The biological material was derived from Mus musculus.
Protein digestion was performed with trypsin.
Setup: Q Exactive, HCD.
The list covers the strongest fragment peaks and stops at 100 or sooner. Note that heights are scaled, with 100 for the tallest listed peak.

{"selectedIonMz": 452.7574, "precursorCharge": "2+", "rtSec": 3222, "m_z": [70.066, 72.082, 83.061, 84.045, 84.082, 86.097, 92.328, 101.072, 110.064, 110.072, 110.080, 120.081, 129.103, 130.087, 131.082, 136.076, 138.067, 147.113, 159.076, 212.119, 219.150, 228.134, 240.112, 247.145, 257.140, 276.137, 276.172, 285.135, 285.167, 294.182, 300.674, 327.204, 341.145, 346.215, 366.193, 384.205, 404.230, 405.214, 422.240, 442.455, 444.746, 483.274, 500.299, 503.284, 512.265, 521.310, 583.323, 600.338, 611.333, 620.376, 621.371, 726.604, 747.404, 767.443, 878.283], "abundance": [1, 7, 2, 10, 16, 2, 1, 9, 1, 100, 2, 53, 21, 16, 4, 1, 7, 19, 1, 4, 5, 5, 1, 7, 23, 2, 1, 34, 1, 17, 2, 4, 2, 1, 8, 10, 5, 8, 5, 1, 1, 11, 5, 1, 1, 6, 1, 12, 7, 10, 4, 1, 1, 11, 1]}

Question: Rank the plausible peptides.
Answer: HFVVQFK
Match confidence: 0.99

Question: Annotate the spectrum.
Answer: [(147.113, "y1+"), (294.182, "y2+"), (422.240, "y3+"), (521.310, "y4+"), (620.376, "y5+"), (767.443, "y6+"), (285.135, "b2+"), (384.205, "b3+"), (483.274, "b4+"), (611.333, "b5+"), (129.103, "y1-H2O+"), (130.087, "y1-NH3+"), (276.172, "y2-H2O+"), (404.230, "y3-H2O+"), (405.214, "y3-NH3+"), (366.193, "b3-H2O+"), (257.140, "a2+"), (219.150, "int FV-CO"), (228.134, "int VQ"), (247.145, "int FV"), (276.137, "int QF"), (327.204, "int VVQ"), (346.215, "int FVV"), (72.082, "imm V"), (84.045, "imm Q-NH3"), (84.082, "imm K-NH3"), (101.072, "imm Q"), (110.072, "imm H"), (120.081, "imm F")]

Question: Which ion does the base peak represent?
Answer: That peak, m/z 110.072, is imm H: the immonium ion of histidine.

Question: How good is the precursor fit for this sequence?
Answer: By calculation the m/z is 452.7556, which means an error of +3.9 ppm.